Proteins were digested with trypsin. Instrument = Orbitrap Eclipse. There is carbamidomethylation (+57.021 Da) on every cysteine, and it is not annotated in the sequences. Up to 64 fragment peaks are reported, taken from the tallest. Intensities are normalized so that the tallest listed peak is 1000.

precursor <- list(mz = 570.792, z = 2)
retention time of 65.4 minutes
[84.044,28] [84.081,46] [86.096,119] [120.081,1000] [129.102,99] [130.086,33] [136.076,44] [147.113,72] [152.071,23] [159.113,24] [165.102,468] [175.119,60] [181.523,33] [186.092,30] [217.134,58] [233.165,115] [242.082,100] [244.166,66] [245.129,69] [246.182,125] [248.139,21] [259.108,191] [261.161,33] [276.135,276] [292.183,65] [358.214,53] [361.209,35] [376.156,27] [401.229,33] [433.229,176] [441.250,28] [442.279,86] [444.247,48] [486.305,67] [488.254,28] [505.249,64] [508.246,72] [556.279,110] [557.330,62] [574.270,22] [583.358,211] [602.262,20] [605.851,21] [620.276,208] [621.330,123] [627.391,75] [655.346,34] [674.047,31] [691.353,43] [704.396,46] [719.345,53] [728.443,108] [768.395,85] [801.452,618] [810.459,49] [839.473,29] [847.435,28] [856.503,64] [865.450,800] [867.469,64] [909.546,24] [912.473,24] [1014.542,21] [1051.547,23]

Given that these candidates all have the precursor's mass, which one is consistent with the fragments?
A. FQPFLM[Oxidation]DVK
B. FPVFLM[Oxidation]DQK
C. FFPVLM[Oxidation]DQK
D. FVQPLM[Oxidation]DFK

A; FQPFLM[Oxidation]DVK.

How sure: 99%
Assigned peaks: 84.044 = immonium Q-NH3, 84.081 = immonium K-NH3, 86.096 = immonium L/I, 120.081 = immonium F, 129.102 = y1-H2O+, 130.086 = y1-NH3+, 147.113 = y1+, 217.134 = int PF-CO, 233.165 = int FL-CO, 245.129 = int PF, 246.182 = y2+, 248.139 = a2+, 259.108 = b2-NH3+, 261.161 = int FL, 276.135 = b2+, 358.214 = int PFL, 361.209 = y3+, 376.156 = int LM[Oxidation]D, 401.229 = y7-CH4SO++, 433.229 = y7++, 444.247 = y4-CH4SO+, 488.254 = y8-H2O++, 505.249 = int PFLM[Oxidation], 508.246 = y4+, 557.330 = y5-CH4SO+, 620.276 = int PFLM[Oxidation]D, 621.330 = y5+, 704.396 = y6-CH4SO+, 719.345 = int PFLM[Oxidation]DV, 768.395 = y6+, 801.452 = y7-CH4SO+, 847.435 = y7-H2O+, 865.450 = y7+